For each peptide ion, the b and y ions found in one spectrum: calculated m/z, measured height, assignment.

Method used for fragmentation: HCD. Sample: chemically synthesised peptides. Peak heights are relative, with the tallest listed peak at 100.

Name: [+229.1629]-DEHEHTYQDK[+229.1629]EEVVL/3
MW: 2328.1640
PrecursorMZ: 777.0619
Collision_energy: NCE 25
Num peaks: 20
231.170 20 y2
345.197 40 b1
370.674 10 b4++
439.204 90 b5++
489.728 70 b6++
571.259 50 b7++
611.299 20 b3
635.289 60 b8++
692.802 100 b9++
740.341 60 b4
795.422 40 y11++
859.944 20 y12++
877.400 20 b5
935.952 20 b11++
945.582 50 y6
1000.474 30 b12++
1050.008 30 b13++
1060.609 30 y7
1188.667 30 y8
1351.731 40 y9

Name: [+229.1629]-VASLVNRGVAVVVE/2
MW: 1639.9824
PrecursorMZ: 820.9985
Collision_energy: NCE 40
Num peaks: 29
148.060 20 y1
247.129 35 y2
329.239 93 b1
346.197 3 y3
400.276 41 b2
445.266 1 y4
485.306 21 b7++
487.308 36 b3
513.817 11 b8++
563.351 24 b9++
598.869 100 b10++
600.392 42 b4
648.404 97 b11++
697.938 57 b12++
699.460 40 b5
747.472 16 b13++
813.503 14 b6
828.494 4 y8
942.537 6 y9
969.604 2 b7
1026.626 1 b8
1041.605 8 y10
1125.694 1 b9
1154.689 6 y11
1196.731 6 b10
1241.721 11 y12
1295.800 6 b11
1312.758 26 y13
1394.868 2 b12

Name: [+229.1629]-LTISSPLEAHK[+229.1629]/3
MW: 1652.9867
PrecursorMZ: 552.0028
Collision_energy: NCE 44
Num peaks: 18
257.171 44 y2++
292.690 9 y3++
343.254 23 b1
357.211 7 y4++
376.276 100 y1
444.302 58 b2
462.279 5 y6++
513.335 54 y2
557.386 33 b3
584.372 34 y3
644.418 44 b4
731.450 61 b5
826.498 6 y5
828.503 1 b6
923.551 3 y6
941.587 6 b7
1010.583 1 y7
1070.630 4 b8

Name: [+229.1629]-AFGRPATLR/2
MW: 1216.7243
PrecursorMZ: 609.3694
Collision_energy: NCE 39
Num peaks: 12
175.119 100 y1
288.203 7 y2
301.207 31 b1
331.203 9 b4++
448.276 16 b2
459.269 7 y8++
465.772 5 b7++
505.297 9 b3
522.314 16 b8++
557.341 50 y5
661.398 12 b4
930.536 5 b7

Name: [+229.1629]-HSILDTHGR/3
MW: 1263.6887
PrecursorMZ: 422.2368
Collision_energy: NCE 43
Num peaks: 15
175.119 33 y1
184.118 31 b1++
185.103 29 y3++
227.634 17 b2++
232.140 40 y2
235.627 5 y4++
284.176 2 b3++
367.229 94 b1
369.199 27 y3
454.261 100 b2
470.247 50 y4
567.345 12 b3
585.274 28 y5
698.358 12 y6
795.456 5 b5

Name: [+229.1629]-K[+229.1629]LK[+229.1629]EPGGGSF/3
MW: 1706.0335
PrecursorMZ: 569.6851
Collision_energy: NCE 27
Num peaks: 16
166.086 21 y1
253.118 7 y2
294.218 5 b1++
350.760 6 b2++
521.235 37 y6
529.389 20 b3++
560.814 10 y9++
587.428 2 b1
593.910 100 b4++
650.278 2 y7
670.947 4 b6++
699.458 7 b7++
727.969 17 b8++
771.485 24 b9++
1007.536 4 y8
1120.620 5 y9

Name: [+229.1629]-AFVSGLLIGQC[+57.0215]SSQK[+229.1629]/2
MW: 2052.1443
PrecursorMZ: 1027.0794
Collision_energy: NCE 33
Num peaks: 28
301.207 54 b1
376.276 67 y1
448.276 75 b2
504.334 18 y2
547.344 75 b3
591.366 20 y3
634.376 37 b4
678.398 21 y4
691.398 38 b5
804.482 71 b6
838.429 28 y5
917.566 71 b7
966.488 14 y6
1023.509 100 y7
1030.650 48 b8
1087.671 9 b9
1136.593 39 y8
1215.730 8 b10
1249.677 24 y9
1362.761 4 y10
1375.760 4 b11
1419.783 13 y11
1462.793 2 b12
1506.815 21 y12
1549.825 1 b13
1605.883 5 y13
1677.883 2 b14
1752.952 5 y14

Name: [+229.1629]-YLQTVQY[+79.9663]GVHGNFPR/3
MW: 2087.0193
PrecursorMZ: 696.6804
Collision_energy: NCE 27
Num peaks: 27
175.119 50 y1
272.172 47 y2
364.185 100 y6++
393.234 13 b1
413.720 16 y7++
419.240 10 y3
442.230 31 y8++
506.318 13 b2
533.283 9 y4
563.745 30 y9++
590.305 95 y5
627.774 34 y10++
634.376 29 b3
677.309 31 y11++
727.363 90 y6
727.832 12 y12++
735.424 65 b4
749.868 82 b10++
778.379 16 b11++
826.432 11 y7
834.492 73 b5
883.453 35 y8
908.935 34 b13++
962.551 20 b6
1126.483 23 y9
1262.602 9 b8
1361.670 19 b9

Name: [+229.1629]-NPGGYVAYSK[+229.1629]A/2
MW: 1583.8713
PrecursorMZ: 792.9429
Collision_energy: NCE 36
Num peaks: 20
344.213 100 b1
441.266 5 b2
447.313 14 y2
498.287 5 b3
534.345 26 y3
555.309 7 b4
621.340 5 y10++
697.408 25 y4
718.372 18 b5
748.419 11 b10++
768.445 30 y5
817.441 14 b6
867.514 12 y6
888.478 12 b7
1030.577 4 y7
1051.541 5 b8
1087.599 7 y8
1138.573 5 b9
1144.620 7 y9
1241.673 44 y10

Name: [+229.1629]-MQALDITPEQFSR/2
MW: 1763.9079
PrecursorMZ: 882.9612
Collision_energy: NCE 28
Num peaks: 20
175.119 13 y1
262.151 4 y2
361.211 43 b1
489.269 32 b2
537.278 31 y4
560.306 27 b3
673.390 23 b4
763.373 26 y6
788.417 100 b5
864.421 23 y7
901.501 30 b6
977.505 74 y8
1002.549 47 b7
1092.532 22 y9
1205.616 19 y10
1228.645 16 b9
1276.653 19 y11
1356.703 6 b10
1404.712 23 y12
1590.803 4 b12